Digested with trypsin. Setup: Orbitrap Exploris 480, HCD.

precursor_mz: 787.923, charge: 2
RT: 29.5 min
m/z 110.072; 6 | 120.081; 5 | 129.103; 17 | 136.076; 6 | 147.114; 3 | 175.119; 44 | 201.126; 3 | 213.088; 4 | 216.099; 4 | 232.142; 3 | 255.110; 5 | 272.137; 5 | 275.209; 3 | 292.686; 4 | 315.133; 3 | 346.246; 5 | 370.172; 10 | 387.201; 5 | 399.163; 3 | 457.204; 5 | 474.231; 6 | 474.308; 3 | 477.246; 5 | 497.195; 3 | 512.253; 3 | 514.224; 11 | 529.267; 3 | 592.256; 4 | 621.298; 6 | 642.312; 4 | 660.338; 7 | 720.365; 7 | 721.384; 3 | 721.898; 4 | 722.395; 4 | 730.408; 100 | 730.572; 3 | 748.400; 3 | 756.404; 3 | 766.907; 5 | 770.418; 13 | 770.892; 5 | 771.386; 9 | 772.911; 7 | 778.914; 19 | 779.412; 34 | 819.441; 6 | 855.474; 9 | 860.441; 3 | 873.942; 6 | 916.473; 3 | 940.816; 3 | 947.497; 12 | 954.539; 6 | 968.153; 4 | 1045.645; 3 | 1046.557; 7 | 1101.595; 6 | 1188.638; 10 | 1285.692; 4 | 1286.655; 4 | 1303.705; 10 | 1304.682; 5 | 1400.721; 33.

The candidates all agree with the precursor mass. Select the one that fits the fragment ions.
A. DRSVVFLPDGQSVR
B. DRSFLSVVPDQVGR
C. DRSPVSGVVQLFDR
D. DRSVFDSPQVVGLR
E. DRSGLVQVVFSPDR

Option: E; peptide: DRSGLVQVVFSPDR. b and y ions that find a matching peak: 5 for A, 7 for B, 7 for C, 5 for D and 19 for E.

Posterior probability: 0.99
Peak assignments: 175.12 -> y1 | 387.20 -> y3 | 474.23 -> y4 | 621.30 -> y5 | 720.37 -> y6 | 819.44 -> y7 | 947.50 -> y8 | 1046.56 -> y9 | 1303.71 -> y12 | 730.41 -> y13++ | 272.14 -> b2 | 529.27 -> b5 | 756.40 -> b7 | 855.47 -> b8 | 954.54 -> b9 | 1101.60 -> b10 | 1188.64 -> b11 | 1285.69 -> b12 | 1400.72 -> b13 | 370.17 -> y3-NH3 | 457.20 -> y4-NH3 | 1286.66 -> y12-NH3 | 721.90 -> y13-NH3++ | 255.11 -> b2-NH3 | 399.16 -> b4-NH3 | 512.25 -> b5-NH3 | 778.91 -> precursor-H2O++ | 779.41 -> precursor-NH3++ | 213.09 -> int PD | 120.08 -> imm F | 722.40 -> y13-NH3++ isotope